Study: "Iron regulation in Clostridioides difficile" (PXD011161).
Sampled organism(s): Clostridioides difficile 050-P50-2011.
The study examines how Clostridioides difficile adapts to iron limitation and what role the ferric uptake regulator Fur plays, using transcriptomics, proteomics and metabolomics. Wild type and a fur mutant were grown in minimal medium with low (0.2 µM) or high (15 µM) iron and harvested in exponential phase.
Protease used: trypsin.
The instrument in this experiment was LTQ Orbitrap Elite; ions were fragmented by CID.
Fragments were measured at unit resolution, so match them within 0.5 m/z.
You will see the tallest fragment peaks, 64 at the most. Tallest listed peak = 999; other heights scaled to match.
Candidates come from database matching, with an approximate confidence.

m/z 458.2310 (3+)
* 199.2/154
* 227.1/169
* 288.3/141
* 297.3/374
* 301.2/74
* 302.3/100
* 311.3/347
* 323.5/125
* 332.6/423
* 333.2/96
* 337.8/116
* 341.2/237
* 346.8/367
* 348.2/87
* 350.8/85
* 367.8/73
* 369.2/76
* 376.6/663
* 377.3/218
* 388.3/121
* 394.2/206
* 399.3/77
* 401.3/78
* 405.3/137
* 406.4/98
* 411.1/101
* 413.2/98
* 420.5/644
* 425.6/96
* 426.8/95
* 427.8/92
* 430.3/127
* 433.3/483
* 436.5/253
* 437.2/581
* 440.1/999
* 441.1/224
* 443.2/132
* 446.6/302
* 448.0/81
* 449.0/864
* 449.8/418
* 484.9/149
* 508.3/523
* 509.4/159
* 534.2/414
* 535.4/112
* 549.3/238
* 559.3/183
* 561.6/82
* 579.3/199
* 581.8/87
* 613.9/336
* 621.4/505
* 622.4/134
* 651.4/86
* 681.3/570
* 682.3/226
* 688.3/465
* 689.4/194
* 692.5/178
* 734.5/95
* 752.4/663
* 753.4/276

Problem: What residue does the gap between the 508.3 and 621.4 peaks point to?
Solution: The gap equals 113.1 and corresponds to leucine or isoleucine (L/I), which has a residue mass of 113.1.

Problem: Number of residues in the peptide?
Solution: 12 residues long.

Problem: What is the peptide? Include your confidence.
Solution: IHGTVLAM(+15.99)EEEK
Posterior probability: 99%
Alternatives: nothing close

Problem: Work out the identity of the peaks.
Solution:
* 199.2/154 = n/a
* 227.1/169 = n/a
* 288.3/141 = n/a
* 297.3/374 = n/a
* 301.2/74 = n/a
* 302.3/100 = b_6-H2O(2+)
* 311.3/347 = b_6(2+)
* 323.5/125 = n/a
* 332.6/423 = n/a
* 333.2/96 = n/a
* 337.8/116 = n/a
* 341.2/237 = n/a
* 346.8/367 = b_7(2+)
* 348.2/87 = n/a
* 350.8/85 = n/a
* 367.8/73 = y_6-H2O(2+)
* 369.2/76 = n/a
* 376.6/663 = y_6(2+)
* 377.3/218 = n/a
* 388.3/121 = n/a
* 394.2/206 = n/a
* 399.3/77 = n/a
* 401.3/78 = n/a
* 405.3/137 = y_3
* 406.4/98 = n/a
* 411.1/101 = n/a
* 413.2/98 = n/a
* 420.5/644 = b_8(2+)
* 425.6/96 = n/a
* 426.8/95 = n/a
* 427.8/92 = n/a
* 430.3/127 = n/a
* 433.3/483 = y_7(2+)
* 436.5/253 = n/a
* 437.2/581 = n/a
* 440.1/999 = n/a
* 441.1/224 = n/a
* 443.2/132 = n/a
* 446.6/302 = n/a
* 448.0/81 = n/a
* 449.0/864 = n/a
* 449.8/418 = n/a
* 484.9/149 = b_9(2+)
* 508.3/523 = b_5
* 509.4/159 = b_5+i
* 534.2/414 = y_4
* 535.4/112 = y_4+i
* 549.3/238 = b_10(2+)
* 559.3/183 = n/a
* 561.6/82 = n/a
* 579.3/199 = n/a
* 581.8/87 = n/a
* 613.9/336 = b_11(2+)
* 621.4/505 = b_6
* 622.4/134 = b_6+i
* 651.4/86 = n/a
* 681.3/570 = y_5
* 682.3/226 = y_5+i
* 688.3/465 = n/a
* 689.4/194 = n/a
* 692.5/178 = n/a
* 734.5/95 = n/a
* 752.4/663 = y_6
* 753.4/276 = y_6+i

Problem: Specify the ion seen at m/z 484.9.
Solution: Peak m/z 484.9 -> b_9(2+): the first 9 residues (IHGTVLAME), charge 2+.

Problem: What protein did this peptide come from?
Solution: PTS system mannose/fructose/sorbose transporter subunit IID (manZ_3, A0AAX3H5D2), residues 93 to 104; it is shared, with other genes numbering 3.